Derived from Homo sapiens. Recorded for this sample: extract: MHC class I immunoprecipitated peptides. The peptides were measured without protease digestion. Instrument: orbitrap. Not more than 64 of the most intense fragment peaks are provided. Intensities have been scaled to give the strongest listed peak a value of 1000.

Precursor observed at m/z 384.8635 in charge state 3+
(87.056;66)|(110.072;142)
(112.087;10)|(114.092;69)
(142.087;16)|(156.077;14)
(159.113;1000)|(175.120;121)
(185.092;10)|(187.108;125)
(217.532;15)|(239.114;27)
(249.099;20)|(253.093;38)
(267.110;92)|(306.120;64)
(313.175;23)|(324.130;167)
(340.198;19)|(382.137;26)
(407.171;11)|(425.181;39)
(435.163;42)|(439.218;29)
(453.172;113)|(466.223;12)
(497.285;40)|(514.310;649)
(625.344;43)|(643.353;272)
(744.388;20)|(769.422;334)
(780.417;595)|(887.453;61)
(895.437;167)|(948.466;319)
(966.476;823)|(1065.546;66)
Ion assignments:
immonium N 87.056
immonium H 110.072
immonium R-NH3 112.087
a(2) 159.113
y(1) 175.120
b(2) 187.108
int(HE-CO) 239.114
int(HE-H2O) 249.099
int(DH) 253.093
int(HE) 267.110
y(5)-H2O^2 313.175
int(ADH) 324.130
int(PNK) 340.198
int(DHE) 382.137
y(7)-H2O^2 439.218
int(ADHE) 453.172
y(4)-NH3 497.285
y(4) 514.310
y(5)-H2O 625.344
y(5) 643.353
y(6) 780.417
y(7) 895.437
y(8)-H2O 948.466
y(8) 966.476
y(9) 1065.546
Candidate sequences:
1. SVADHEPNKR [0.99]
PTMs: none
Chemical formula: C47H77N17O17
Intensity explained: 88%
Measured neutral mass: 1151.569 Da